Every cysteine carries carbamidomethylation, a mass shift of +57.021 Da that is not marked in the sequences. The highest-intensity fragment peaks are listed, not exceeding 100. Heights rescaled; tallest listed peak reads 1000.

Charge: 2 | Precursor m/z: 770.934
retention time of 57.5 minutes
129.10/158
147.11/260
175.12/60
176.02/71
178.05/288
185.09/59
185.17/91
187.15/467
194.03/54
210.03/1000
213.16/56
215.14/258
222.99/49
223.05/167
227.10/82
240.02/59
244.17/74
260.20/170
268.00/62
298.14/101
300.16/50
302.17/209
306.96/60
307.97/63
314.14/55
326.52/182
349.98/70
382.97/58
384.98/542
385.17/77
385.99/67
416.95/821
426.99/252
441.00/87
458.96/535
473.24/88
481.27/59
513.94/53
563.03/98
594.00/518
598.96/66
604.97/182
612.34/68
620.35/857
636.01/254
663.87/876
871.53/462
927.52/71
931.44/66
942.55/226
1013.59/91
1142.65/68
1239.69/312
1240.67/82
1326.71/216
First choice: TISPEAAPDKATVIK (confidence 99%)
Modified residues: none; Molecular formula: C68H117N17O23; Theoretical neutral mass: 1539.8508 Da; Matched intensity: 43%; Backbone bonds with an ion: 8 of 14; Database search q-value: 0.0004
Ion assignments: 129.10 = y1-H2O; 147.11 = y1; 187.15 = a2; 215.14 = b2; 260.20 = y2; 298.14 = internal PEA; 302.17 = b3; 314.14 = internal SPE; 385.17 = internal SPEA; 612.34 = internal PDKATV; 620.35 = y12 2+; 663.87 = y13 2+; 871.53 = y8; 942.55 = y9; 1013.59 = y10; 1142.65 = y11; 1239.69 = y12; 1326.71 = y13

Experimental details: Proteolytic enzyme: trypsin. Instrument | Q Exactive.